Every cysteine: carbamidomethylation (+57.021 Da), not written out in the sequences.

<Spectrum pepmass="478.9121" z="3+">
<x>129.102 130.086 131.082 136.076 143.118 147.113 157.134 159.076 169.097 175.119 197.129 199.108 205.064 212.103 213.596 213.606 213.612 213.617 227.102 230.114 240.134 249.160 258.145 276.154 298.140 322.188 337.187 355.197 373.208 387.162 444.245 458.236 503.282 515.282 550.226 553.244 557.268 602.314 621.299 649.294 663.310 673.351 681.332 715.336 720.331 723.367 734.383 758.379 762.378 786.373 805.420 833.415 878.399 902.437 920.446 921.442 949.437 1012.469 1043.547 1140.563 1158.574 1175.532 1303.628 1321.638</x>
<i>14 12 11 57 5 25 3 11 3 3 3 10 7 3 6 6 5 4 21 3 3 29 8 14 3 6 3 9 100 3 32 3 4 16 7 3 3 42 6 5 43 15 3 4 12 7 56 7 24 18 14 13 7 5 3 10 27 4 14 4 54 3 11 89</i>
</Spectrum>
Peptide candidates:
* LYDRDVASAAPEK	99%
Mass error: -0.4 ppm | Explained intensity: 81% | Cleavages seen: 11 of 12 | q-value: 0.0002 | Taxon: Homo sapiens | Measured neutral mass: 1433.714 Da
Peaks accounted for:
mz,ion
129.102,y1-H2O
130.086,y1-NH3
131.082,int(AS-CO)
136.076,imm Y
147.113,y1
159.076,int(AS)
169.097,int(AP)
199.108,int(PE-CO)
212.103,int(ASA-H2O)
227.102,int(PE)
230.114,int(ASA)
240.134,int(AAP)
249.160,a2
258.145,y5++
276.154,y2
298.140,int(APE)
355.197,y3-H2O
373.208,y3
387.162,int(DRD)
444.245,y4
515.282,y5
550.226,int(YDRD)
602.314,y6
663.310,b5
673.351,y7
734.383,a6
762.378,b6
805.420,a7
833.415,b7
902.437,b8-H2O
920.446,b8
1043.547,y10
1140.563,y11-H2O
1158.574,y11
1303.628,y12-H2O
1321.638,y12

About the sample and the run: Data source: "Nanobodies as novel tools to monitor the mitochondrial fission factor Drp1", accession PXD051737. Origin (species): Homo sapiens. Sample details: strain: U2OS; material: cell lysate pull-down (bound fraction); extract: nanotrap immunoprecipitation. The peptides result from digestion with trypsin. Tandem mass spectra were obtained on Q Exactive HF. Multiply charged fragments may be listed at their singly charged m/z, since the data were charge-deconvoluted.